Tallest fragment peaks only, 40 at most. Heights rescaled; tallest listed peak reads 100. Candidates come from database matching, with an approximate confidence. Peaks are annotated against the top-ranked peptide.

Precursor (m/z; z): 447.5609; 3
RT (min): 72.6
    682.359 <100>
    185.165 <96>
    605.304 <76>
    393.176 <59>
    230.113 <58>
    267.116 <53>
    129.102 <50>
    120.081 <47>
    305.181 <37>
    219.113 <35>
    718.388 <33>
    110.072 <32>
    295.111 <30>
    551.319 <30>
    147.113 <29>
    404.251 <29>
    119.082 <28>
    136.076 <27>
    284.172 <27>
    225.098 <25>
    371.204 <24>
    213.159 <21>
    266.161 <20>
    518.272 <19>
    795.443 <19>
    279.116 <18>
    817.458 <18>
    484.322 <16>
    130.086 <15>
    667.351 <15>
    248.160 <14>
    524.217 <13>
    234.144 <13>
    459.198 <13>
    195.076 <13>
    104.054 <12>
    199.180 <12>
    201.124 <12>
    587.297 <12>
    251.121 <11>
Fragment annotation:
147.113 y1
284.172 y2
371.204 y3
518.272 y4
605.304 y5
718.388 y6
817.458 y7
230.113 b2
393.176 b3
524.217 b4
129.102 y1-18
130.086 y1-17
266.161 y2-18
587.297 y5-18
201.124 int(IS)
225.098 int(SH)
267.116 int(YM-28)
295.111 int(YM)
459.198 int(SFSH)
104.054 M immonium
110.072 H immonium
120.081 F immonium
136.076 Y immonium
What it could be:
1. TQYMVISFSHK (99%)
Modified residues: none | Molecular formula: C61H93N15O17S | Precursor mass error: +1.1 ppm | Share of listed intensity explained: 58% | Backbone bonds with an ion: 9 of 10 | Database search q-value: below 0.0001 | Source protein: Glutamyl-tRNA reductase (hemA, A0AAI8MMI0) | Position in protein: 9-19 | Taxon: Helicobacter cinaedi | Precursor neutral mass: 1339.661 Da
Probable co-eluting peptide: VIMFVGTK, 2+, precursor 447.76. Ions: b2 213.159, y2 248.160, y3 305.181, y4 404.251, y5 551.319, y6 682.359, y7 795.443

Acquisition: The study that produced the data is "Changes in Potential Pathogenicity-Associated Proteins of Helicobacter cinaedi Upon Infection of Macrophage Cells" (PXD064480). The specimen is from Helicobacter cinaedi CCUG 18818 = ATCC BAA-847. Experimental condition: strain: ATCC BAA-847. For digestion, trypsin was used. MS/MS acquired on Q Exactive HF.